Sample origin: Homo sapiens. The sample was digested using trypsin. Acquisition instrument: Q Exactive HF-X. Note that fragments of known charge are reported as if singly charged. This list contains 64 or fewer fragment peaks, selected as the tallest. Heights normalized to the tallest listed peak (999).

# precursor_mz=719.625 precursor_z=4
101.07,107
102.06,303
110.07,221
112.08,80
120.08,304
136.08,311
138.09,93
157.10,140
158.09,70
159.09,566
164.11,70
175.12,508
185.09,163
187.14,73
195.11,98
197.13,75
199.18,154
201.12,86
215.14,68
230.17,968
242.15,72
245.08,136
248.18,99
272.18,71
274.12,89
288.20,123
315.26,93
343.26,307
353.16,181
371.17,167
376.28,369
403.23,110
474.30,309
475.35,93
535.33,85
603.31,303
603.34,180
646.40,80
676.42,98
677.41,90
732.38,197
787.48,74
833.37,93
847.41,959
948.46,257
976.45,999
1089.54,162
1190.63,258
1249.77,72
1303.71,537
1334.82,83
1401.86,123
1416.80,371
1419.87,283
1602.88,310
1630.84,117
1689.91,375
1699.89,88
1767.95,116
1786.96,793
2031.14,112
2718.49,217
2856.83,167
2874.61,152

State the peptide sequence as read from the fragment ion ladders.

The 4+ precursor at m/z 719.625 corresponds to a neutral mass of 2874.471 Da.

y series, C-terminal residue first, counted from water plus a proton (19.018):
y1 175.12: +156.10 = R
y3 403.23: +228.11 = a gap (could be D + L/I, or E + V, or M + P, in either order)
y5 603.31: +200.08 = a gap (could be A + E, in either order)
y7 833.37: +230.06 = possibly D + D
y8 1190.63: +357.26 = K(+229.16)
y9 1303.71: +113.08 = L/I
y10 1416.80: +113.09 = L/I
y11 1602.88: +186.08 = W
y12 1689.91: +87.03 = S
y13 1786.96: +97.05 = P
The last y ion falls 1088.52 short of MH+, which corresponds to a gap of unknown composition

Reading the b ions from the N-terminus, with a proton (1.007) as the start:
b1 343.26: +342.25 = L/I with the terminal +229.16
b2 474.30: +131.04 = M
b3 603.34: +129.04 = E
b4 732.38: +129.04 = E
b5 847.41: +115.03 = D
b6 976.45: +129.04 = E
b7 1089.54: +113.09 = L/I

Together the steps give (tmt)-LMEEDELPSWLLK(tmt)[230.06][200.08][228.11]R, with each open stretch written as its mass. Read L as L or I.

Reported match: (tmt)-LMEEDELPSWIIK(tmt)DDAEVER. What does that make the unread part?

- DD: calculated 230.054, observed 230.06
- AE: calculated 200.080, observed 200.08
- VE: calculated 228.111, observed 228.11
The whole peptide comes to 2874.473 Da, against 2874.471 measured.

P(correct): 99%
Peaks accounted for:
m/z 976.45: b6
m/z 230.17: tag ion
m/z 847.41: b5
m/z 1786.96: y13
m/z 159.09: immonium W
m/z 1303.71: y9
m/z 175.12: y1
m/z 1689.91: y12
m/z 1416.80: y10
m/z 1602.88: y11
m/z 474.30: b2
m/z 343.26: b1
m/z 102.06: immonium E
m/z 603.31: y5
m/z 1190.63: y8
m/z 948.46: a6
m/z 732.38: b4
m/z 353.16: int. PSW-H2O
m/z 603.34: b3
m/z 371.17: int. PSW
m/z 185.09: int. PS
m/z 1089.54: b7
m/z 157.10: int. PS-CO
m/z 245.08: int. ED
m/z 403.23: y3
m/z 833.37: y7
m/z 315.26: a1
m/z 274.12: int. SW
m/z 158.09: y1-NH3